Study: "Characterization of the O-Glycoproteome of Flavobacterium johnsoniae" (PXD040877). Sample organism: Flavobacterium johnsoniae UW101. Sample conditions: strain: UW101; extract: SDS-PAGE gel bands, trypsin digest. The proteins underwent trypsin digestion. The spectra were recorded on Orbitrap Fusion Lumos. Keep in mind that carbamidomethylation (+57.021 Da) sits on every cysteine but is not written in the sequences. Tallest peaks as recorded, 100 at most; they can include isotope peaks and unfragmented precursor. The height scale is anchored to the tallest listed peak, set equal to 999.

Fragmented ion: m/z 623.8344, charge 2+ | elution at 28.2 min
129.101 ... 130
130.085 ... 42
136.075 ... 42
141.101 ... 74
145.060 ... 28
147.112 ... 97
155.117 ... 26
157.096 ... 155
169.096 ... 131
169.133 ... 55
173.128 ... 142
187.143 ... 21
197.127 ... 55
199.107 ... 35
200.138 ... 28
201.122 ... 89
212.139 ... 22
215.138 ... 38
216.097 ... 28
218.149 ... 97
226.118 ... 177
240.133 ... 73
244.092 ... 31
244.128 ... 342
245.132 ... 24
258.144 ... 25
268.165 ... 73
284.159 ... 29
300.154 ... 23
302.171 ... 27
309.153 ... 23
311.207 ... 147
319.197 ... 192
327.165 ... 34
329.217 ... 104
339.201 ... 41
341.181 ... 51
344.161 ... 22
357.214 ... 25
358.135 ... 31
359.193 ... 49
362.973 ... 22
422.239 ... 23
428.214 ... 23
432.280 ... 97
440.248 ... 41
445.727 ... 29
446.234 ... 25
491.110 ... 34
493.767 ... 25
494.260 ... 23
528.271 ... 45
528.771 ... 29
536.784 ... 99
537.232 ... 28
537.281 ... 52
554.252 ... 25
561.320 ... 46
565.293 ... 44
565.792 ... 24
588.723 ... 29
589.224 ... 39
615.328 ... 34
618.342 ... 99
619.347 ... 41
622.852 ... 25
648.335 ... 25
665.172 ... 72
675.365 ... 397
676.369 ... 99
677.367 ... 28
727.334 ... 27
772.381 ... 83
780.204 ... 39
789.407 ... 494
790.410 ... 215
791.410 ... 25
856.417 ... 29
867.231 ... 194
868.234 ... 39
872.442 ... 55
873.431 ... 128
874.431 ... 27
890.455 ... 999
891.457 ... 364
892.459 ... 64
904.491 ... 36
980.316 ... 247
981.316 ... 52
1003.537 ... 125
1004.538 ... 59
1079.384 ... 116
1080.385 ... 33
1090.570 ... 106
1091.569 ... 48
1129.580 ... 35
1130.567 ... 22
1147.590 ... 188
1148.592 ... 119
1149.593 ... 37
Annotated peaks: 147.112 (y_1), 218.149 (y_2), 319.197 (y_3), 432.280 (y_4), 561.320 (y_5), 618.342 (y_6), 675.365 (y_7), 789.407 (y_8), 890.455 (y_9), 445.727 (y_9++), 1003.537 (y_10), 1090.570 (y_11), 1147.590 (y_12), 157.096 (b_2), 244.128 (b_3), 357.214 (b_4), 130.085 (y_1-NH3), 200.138 (y_2-H2O), 201.122 (y_2-NH3), 302.171 (y_3-NH3), 772.381 (y_8-NH3), 872.442 (y_9-H2O), 873.431 (y_9-NH3), 536.784 (y_11-H2O++), 1129.580 (y_12-H2O), 1130.567 (y_12-NH3), 565.293 (y_12-H2O++), 226.118 (b_3-H2O), 339.201 (b_4-H2O), 440.248 (b_5-H2O), 129.101 (a_2), 329.217 (a_4), 145.060 (internal GS), 187.143 (internal LT-CO), 197.127 (internal LT-H2O), 215.138 (internal LT), 216.097 (internal TN), 240.133 (internal GSL-H2O), 244.092 (internal GGE), 258.144 (internal GSL), 300.154 (internal GEL), 358.135 (internal NGGE), 359.193 (internal GSLT), 245.132 (b_3 isotope), 537.281 (y_11-H2O++ isotope), 565.792 (y_12-H2O++ isotope), 619.347 (y_6 isotope), 676.369 (y_7 isotope), 677.367 (y_7 2nd isotope), 790.410 (y_8 isotope), 791.410 (y_8 2nd isotope), 874.431 (y_9-NH3 isotope), 891.457 (y_9 isotope), 892.459 (y_9 2nd isotope), 1004.538 (y_10 isotope), 1091.569 (y_11 isotope), 1148.592 (y_12 isotope), 1149.593 (y_12 2nd isotope)
Top hit: VGSLTNGGELTAK (confident)
Mods: none
Theoretical neutral mass: 1245.6565 Da
Share of listed intensity explained: 74%
Bonds covered: 12 of 12
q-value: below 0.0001
Source protein: Copper-containing nitrite reductase (Fjoh_2418, A5FH74)
Protein's organism: Flavobacterium johnsoniae
Residues whose order the peaks leave open: none